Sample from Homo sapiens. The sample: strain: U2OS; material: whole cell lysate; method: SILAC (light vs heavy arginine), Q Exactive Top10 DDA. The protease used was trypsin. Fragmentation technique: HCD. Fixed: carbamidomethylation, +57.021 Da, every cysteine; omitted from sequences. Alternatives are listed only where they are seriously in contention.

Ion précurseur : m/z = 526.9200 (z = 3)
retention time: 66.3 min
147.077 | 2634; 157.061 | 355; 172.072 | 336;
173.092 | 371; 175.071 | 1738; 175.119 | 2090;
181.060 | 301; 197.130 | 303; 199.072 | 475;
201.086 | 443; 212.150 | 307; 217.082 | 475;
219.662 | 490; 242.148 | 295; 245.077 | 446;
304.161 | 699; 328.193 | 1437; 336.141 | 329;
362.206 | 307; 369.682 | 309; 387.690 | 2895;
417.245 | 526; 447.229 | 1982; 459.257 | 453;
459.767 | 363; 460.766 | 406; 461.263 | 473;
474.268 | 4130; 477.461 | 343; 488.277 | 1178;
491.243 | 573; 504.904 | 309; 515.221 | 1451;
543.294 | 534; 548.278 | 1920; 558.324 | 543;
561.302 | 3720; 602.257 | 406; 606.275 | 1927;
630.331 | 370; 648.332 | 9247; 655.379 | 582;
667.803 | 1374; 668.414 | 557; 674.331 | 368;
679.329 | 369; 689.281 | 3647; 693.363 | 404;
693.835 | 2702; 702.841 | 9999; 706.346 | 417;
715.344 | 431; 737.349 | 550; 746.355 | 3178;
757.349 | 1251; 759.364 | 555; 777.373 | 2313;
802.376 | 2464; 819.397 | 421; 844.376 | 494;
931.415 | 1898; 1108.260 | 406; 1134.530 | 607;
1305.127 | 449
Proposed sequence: SSGGREDLESSGLQ(+0.98)R [strong]
Modified residues: deamidation on Q14
Formula: C61H103N21O28
Calculated monoisotopic mass: 1577.7281 Da
Explained intensity: 67%
Taxon: Homo sapiens
Residues the ladder does not order: G4-R5, E6-D7
Labelled peaks:
147.077 | 2634 <a2>; 157.061 | 355 <b2-H2O>; 172.072 | 336 <?>;
173.092 | 371 <?>; 175.071 | 1738 <b2>; 175.119 | 2090 <y1>;
181.060 | 301 <?>; 197.130 | 303 <?>; 199.072 | 475 <int ES-H2O>;
201.086 | 443 <?>; 212.150 | 307 <?>; 217.082 | 475 <int ES>;
219.662 | 490 <?>; 242.148 | 295 <?>; 245.077 | 446 <int ED>;
304.161 | 699 <y2>; 328.193 | 1437 <?>; 336.141 | 329 <b7-H2O^2>;
362.206 | 307 <?>; 369.682 | 309 <?>; 387.690 | 2895 <?>;
417.245 | 526 <y3>; 447.229 | 1982 <?>; 459.257 | 453 <?>;
459.767 | 363 <?>; 460.766 | 406 <?>; 461.263 | 473 <?>;
474.268 | 4130 <y4>; 477.461 | 343 <?>; 488.277 | 1178 <?>;
491.243 | 573 <?>; 504.904 | 309 <?>; 515.221 | 1451 <?>;
543.294 | 534 <y5-H2O>; 548.278 | 1920 <?>; 558.324 | 543 <?>;
561.302 | 3720 <y5>; 602.257 | 406 <?>; 606.275 | 1927 <?>;
630.331 | 370 <y6-H2O>; 648.332 | 9247 <y6>; 655.379 | 582 <?>;
667.803 | 1374 <?>; 668.414 | 557 <?>; 674.331 | 368 <y12^2>;
679.329 | 369 <?>; 689.281 | 3647 <b7>; 693.363 | 404 <?>;
693.835 | 2702 <y13-H2O^2>; 702.841 | 9999 <y13^2>; 706.346 | 417 <?>;
715.344 | 431 <?>; 737.349 | 550 <y14-H2O^2>; 746.355 | 3178 <y14^2>;
757.349 | 1251 <?>; 759.364 | 555 <y7-H2O>; 777.373 | 2313 <y7>;
802.376 | 2464 <b8>; 819.397 | 421 <?>; 844.376 | 494 <?>;
931.415 | 1898 <b9>; 1108.260 | 406 <?>; 1134.530 | 607 <y10>;
1305.127 | 449 <?>